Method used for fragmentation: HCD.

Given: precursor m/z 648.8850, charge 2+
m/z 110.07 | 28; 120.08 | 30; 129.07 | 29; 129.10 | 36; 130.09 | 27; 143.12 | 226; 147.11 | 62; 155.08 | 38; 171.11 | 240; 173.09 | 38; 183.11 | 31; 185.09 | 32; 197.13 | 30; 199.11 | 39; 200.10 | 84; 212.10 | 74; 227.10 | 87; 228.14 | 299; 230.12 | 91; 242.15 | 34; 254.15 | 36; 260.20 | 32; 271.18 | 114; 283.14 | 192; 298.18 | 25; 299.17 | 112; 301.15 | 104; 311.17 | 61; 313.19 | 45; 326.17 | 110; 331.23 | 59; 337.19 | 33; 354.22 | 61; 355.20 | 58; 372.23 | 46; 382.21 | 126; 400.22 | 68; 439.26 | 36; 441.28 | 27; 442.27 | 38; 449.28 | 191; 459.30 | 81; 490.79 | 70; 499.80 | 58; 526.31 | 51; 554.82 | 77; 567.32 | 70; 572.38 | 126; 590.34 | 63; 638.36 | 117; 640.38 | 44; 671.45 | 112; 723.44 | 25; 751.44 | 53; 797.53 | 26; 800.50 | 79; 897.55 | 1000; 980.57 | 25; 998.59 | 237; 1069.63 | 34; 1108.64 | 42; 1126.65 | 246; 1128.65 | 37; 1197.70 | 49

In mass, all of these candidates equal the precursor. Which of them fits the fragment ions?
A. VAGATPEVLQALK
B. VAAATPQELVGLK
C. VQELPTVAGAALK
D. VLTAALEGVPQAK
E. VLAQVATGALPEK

Candidate A, VAGATPEVLQALK. b and y ions matched in the spectrum: 18 for A, 8 for B, 8 for C, 2 for D and 2 for E.

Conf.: 99%
Labelled peaks:
- internal-AG, 129.07
- y1-H2O, 129.10
- y1-NH3, 130.09
- a2, 143.12
- y1, 147.11
- internal-AT-H2O, 155.08
- b2, 171.11
- internal-AT, 173.09
- internal-TP, 199.11
- internal-QA, 200.10
- internal-GAT-H2O, 212.10
- internal-PE, 227.10
- b3, 228.14
- internal-GAT, 230.12
- internal-LQ, 242.15
- y2, 260.20
- a4, 271.18
- b4, 299.17
- internal-AGAT, 301.15
- internal-LQA, 313.19
- internal-PEV, 326.17
- y3, 331.23
- a5, 372.23
- b5-H2O, 382.21
- b5, 400.22
- internal-PEVL, 439.26
- y4-H2O, 441.28
- y4-NH3, 442.27
- y8 2+, 449.28
- y4, 459.30
- y9-H2O 2+, 490.79
- y9 2+, 499.80
- y10-H2O 2+, 526.31
- y11-H2O 2+, 554.82
- internal-PEVLQ, 567.32
- y5, 572.38
- y12-H2O 2+, 590.34
- internal-PEVLQA, 638.36
- y6, 671.45
- y7, 800.50
- y8, 897.55
- y9, 998.59
- y10, 1069.63
- y11-H2O, 1108.64
- y11, 1126.65
- y12, 1197.70